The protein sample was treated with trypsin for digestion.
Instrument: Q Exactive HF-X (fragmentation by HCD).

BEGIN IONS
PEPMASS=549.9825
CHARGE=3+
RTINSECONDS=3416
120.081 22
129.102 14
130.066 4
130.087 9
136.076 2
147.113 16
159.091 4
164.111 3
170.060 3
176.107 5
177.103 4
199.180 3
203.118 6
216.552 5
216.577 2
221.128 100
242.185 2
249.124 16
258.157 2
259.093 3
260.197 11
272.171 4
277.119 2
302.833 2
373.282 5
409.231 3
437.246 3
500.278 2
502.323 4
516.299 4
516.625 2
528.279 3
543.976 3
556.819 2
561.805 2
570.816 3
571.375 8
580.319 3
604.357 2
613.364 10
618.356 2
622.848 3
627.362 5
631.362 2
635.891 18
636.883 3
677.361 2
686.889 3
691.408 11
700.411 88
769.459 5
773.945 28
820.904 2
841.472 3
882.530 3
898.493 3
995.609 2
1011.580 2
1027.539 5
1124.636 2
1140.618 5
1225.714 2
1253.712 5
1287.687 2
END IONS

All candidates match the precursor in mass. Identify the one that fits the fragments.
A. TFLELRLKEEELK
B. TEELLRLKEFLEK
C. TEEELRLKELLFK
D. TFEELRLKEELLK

The answer is D.

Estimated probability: 99%
Assigned peaks: 120.081 -> imm F | 129.102 -> y1-H2O | 130.087 -> y1-NH3 | 147.113 -> y1 | 221.128 -> a2 | 242.185 -> y2-H2O | 249.124 -> b2 | 259.093 -> EE internal | 260.197 -> y2 | 277.119 -> FE internal | 373.282 -> y3 | 502.323 -> y4 | 516.299 -> y12+++ | 528.279 -> EELR internal | 543.976 -> p-H2O+++ | 571.375 -> y9++ | 631.362 -> y5 | 635.891 -> y10++ | 691.408 -> y11-H2O++ | 700.411 -> y11++ | 773.945 -> y12++